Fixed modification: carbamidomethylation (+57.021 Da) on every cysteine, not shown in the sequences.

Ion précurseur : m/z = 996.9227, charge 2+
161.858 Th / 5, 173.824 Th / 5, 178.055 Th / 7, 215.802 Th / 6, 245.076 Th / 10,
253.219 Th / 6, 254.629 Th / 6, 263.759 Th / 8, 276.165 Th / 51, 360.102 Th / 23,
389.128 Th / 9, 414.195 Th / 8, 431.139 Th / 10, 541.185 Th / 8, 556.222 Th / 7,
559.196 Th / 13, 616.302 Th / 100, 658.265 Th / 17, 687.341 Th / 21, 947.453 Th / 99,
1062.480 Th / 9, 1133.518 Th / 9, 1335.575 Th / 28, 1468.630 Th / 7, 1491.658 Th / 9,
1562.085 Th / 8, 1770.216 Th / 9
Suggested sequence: DEDAAGVSDADPYAPGADTR
Confidence: 99%
Elemental formula: C81H121N23O36 | Mass error: -1.8 ppm | Matched intensity: 84% | From protein: LGFP repeat protein (MSMEG_2739, A0QVY4) | Organism: Mycolicibacterium smegmatis | Measured neutral mass: 1991.831 Da
Fragment annotation: 616.302 = y6 | 947.453 = y9 | 276.165 = y2 | 1335.575 = y13 | 360.102 = b3 | 687.341 = y7 | 658.265 = b7 | 559.196 = b6 | 245.076 = b2 | 431.139 = b4 | 1133.518 = y11 | 1491.658 = y15 | 389.128 = int. SDAD | 1062.480 = y10 | 541.185 = b6-H2O

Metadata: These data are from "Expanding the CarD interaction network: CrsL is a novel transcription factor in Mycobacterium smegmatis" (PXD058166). Sample source (organism): Mycolicibacterium smegmatis. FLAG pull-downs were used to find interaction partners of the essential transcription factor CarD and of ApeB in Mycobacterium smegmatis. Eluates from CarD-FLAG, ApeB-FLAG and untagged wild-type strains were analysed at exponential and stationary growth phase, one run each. Recorded for this sample: material: cells; genotype: wild type (untagged); time: stationary phase (24 h); medium: Middlebrook 7H9 with 0.2% glycerol and 0.05% Tween 80; extract: anti-FLAG immunoprecipitation eluate. Proteins were cut into peptides with trypsin. Recorded with HCD fragmentation (instrument: Orbitrap Fusion Lumos).